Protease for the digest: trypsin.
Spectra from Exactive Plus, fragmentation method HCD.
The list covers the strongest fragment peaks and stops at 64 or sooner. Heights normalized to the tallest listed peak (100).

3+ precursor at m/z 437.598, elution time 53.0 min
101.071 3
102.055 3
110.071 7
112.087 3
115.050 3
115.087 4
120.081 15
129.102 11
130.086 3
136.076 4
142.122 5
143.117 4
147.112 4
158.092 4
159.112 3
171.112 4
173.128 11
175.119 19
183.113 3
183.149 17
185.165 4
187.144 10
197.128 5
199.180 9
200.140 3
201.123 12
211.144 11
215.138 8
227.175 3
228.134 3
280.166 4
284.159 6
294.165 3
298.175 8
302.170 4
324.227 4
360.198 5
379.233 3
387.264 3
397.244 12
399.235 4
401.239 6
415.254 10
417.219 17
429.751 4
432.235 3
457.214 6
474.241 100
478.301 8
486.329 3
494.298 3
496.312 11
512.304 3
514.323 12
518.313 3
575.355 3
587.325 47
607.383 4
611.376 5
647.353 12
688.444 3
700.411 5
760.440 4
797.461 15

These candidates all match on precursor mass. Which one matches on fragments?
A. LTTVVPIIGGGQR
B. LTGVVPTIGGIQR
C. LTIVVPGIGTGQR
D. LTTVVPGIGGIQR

The answer is A. Matched b and y fragment ions: 13 for A, 2 for B, 3 for C and 8 for D.

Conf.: 99%
Identified fragments: 101.071: imm Q, 112.087: imm R-NH3, 115.050: int(GG), 143.117: int(IG-CO), 158.092: y1-NH3, 171.112: int(IG), 173.128: int(TV-CO), 175.119: y1, 183.113: int(TV-H2O), 183.149: int(PI-CO), 187.144: a2, 197.128: b2-H2O, 199.180: int(II-CO), 201.123: int(TV), 211.144: int(PI), 215.138: b2, 227.175: int(II), 228.134: int(IGG), 284.159: int(TTV-H2O), 294.165: y6++, 298.175: b3-H2O, 302.170: int(TTV), 324.227: int(PII), 360.198: y3, 397.244: b4-H2O, 399.235: y8++, 401.239: int(TTVV), 415.254: b4, 417.219: y4, 457.214: y5-NH3, 474.241: y5, 486.329: a5, 496.312: b5-H2O, 514.323: b5, 587.325: y6, 611.376: b6, 700.411: y7, 797.461: y8